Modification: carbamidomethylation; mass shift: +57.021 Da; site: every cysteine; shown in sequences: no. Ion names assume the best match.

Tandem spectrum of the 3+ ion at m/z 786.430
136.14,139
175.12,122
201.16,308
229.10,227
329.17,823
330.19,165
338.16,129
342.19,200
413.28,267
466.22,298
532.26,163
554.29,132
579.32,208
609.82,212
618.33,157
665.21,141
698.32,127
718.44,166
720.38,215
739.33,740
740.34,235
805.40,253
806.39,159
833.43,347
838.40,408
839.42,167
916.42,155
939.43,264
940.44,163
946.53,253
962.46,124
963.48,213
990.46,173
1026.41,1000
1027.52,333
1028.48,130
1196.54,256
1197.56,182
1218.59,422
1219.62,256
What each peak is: 175.12 -> y1, 201.16 -> a2, 229.10 -> b2, 329.17 -> y3, 342.19 -> b3, 413.28 -> b4, 466.22 -> y4, 579.32 -> y5, 609.82 -> b12^2, 720.38 -> b7, 739.33 -> y6, 740.34 -> y6 iso1, 833.43 -> b8, 838.40 -> y7, 839.42 -> y7 iso1, 916.42 -> y17^2, 939.43 -> y8, 940.44 -> y8 iso1, 946.53 -> b9 or b18^2, 1026.41 -> y9, 1027.52 -> y9 iso1, 1196.54 -> y11, 1197.56 -> y11 iso1, 1218.59 -> b12, 1219.62 -> b12 iso1
Top hit: DIIALHGILSQGISTVCIHPGR 0.99
Modifications: only the fixed ones; Calculated monoisotopic mass: 2356.2685 Da; Intensity explained: 77%; Protein match: SnoaL-like domain-containing protein (Tery_1825, Q114J2); Location: 23-44

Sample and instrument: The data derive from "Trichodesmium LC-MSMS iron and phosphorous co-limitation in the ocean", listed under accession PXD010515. Derived from Trichodesmium erythraeum IMS101. Experimental condition: strain: IMS101. Proteolysis was carried out with trypsin. Instrument for these spectra: Orbitrap Fusion. Fragment masses are of low resolution, good to about 0.5 m/z.